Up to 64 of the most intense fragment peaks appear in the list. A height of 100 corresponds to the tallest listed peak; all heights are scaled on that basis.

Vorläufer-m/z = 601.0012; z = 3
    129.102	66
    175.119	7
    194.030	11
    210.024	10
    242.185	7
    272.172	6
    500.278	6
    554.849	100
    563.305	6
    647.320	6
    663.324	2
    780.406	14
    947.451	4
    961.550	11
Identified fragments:
- 175.12: y1 +R
- 272.17: y2 +P
- 647.32: y5 +M(ox)EV
- 947.45: y8 +SNV
- 780.41: y13(2+)
- 563.31: y14(3+) +K
- 242.19: b2 +LK
- 500.28: b4 +EE
Candidate: LKEELKLSNVM(ox)EVPR
Reliability: strong
Monoisotopic mass: 1799.9815 Da; Mass error: +0.1 ppm; Bonds covered: 7 of 14; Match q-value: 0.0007; Source protein: Large ribosomal subunit protein uL5 (rplE, Q88QM3); Neutral mass: 1799.982 Da; Residues the ladder does not order: L5-L7, S8-V10, M11-V13

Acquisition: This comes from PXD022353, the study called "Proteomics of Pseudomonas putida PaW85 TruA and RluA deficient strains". In terms of species, the sample is from Pseudomonas putida KT2440. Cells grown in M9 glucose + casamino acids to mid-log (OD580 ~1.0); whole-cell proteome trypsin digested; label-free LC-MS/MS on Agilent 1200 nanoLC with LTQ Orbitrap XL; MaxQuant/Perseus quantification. The sample: strain: PaW85 (KT2440 isogenic); material: whole cells; genotype: wild type; medium: M9 glucose + casamino acids; time: mid-log phase. The peptides result from digestion with trypsin. The peptides were measured on LTQ Orbitrap XL.